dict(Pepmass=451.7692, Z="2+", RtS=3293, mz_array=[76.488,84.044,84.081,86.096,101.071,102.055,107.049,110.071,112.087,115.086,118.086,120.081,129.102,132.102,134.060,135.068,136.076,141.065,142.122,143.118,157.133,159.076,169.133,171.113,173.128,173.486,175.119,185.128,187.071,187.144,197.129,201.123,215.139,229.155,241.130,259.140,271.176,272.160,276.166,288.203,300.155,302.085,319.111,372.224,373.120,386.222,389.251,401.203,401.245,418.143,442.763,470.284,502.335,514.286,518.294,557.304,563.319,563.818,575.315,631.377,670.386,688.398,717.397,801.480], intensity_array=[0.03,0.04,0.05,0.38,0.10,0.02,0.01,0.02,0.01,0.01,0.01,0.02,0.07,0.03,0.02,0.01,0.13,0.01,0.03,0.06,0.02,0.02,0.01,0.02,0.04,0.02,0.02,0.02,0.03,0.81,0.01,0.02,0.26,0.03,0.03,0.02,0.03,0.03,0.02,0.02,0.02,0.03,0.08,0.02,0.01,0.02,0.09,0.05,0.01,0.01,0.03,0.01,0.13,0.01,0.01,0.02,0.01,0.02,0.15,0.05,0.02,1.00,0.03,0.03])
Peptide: TLGEITRI [high]
Chemical formula: C39H71N11O13
Calculated mass: 901.5233 Da
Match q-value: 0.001
Protein match: S phase cyclin A-associated protein in the endoplasmic reticulum (SCAPER, Q9BY12)
Residues: 935-942
Species: Homo sapiens
Marked peaks:
y1	132.102
y2	288.203
y3	389.251
y4	502.335
y5	631.377
y6	688.398
y7	801.480
y7(2+)	401.245
b2	215.139
b3	272.160
b4	401.203
b5	514.286
b7(2+)	386.222
y2-17	271.176
y3-17	372.224
y6-18	670.386
b2-18	197.129
a2	187.144
parent-18(2+)	442.763
LG-28 internal	143.118
GE-28 internal	159.076
LG internal	171.113
GE internal	187.071
LGE internal	300.155
immonium E-18	84.044
immonium L/I	86.096
immonium E	102.055
immonium R-17	112.087

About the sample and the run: Organism: Homo sapiens. Recorded for this sample: run type: fraction series; strain: SK-N-MC expressing HLA-A*02:01; material: cells; health: Ewing sarcoma; treatment: interferon gamma; dose: 100 IU/mL; time: 24 h; extract: HLA class I peptides (bb7.2 immunoprecipitation); fraction: 10. The peptides went into the measurement without being digested by a protease. Setup: Orbitrap Fusion, HCD.